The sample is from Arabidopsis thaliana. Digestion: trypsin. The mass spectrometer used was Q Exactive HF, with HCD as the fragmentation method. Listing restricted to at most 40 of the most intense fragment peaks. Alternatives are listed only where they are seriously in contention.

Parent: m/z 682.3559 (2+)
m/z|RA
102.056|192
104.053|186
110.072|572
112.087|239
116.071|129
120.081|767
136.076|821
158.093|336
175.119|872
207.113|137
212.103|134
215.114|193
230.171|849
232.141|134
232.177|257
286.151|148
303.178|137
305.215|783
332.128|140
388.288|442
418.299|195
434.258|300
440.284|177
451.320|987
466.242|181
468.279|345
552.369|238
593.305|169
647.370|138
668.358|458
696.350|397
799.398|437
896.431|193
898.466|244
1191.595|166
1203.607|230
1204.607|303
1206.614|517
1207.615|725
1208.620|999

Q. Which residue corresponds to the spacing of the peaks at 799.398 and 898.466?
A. Spacing 99.068 -> valine (V), residue mass 99.068.

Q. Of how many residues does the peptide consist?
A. A total of 9 residues.

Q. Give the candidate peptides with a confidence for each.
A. [+304.2071]-YAEMVYAGR 0.99

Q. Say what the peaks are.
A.
175.119 → y1
136.076 → Imm-Y
305.215 → tag ion
668.358 → b3
799.398 → b4
696.350 → y6
468.279 → b1
158.093 → y1-NH3
898.466 → b5
112.087 → Imm-R-NH3
896.431 → y8
215.114 → y2-NH3
102.056 → Imm-E
104.053 → Imm-M
466.242 → y4
440.284 → a1
286.151 → y3-NH3
332.128 → internal AEM
303.178 → y3
232.141 → y2

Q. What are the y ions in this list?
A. y1, y2, y3, y4, y6 and y8.

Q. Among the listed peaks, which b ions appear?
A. b1, b3, b4 and b5.

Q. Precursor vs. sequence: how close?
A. Error +3.4 ppm vs. calculated m/z 682.3536.

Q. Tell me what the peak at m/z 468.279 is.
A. m/z: 468.279 | Ion: b1 | Description: the first residue (Y), charge 1+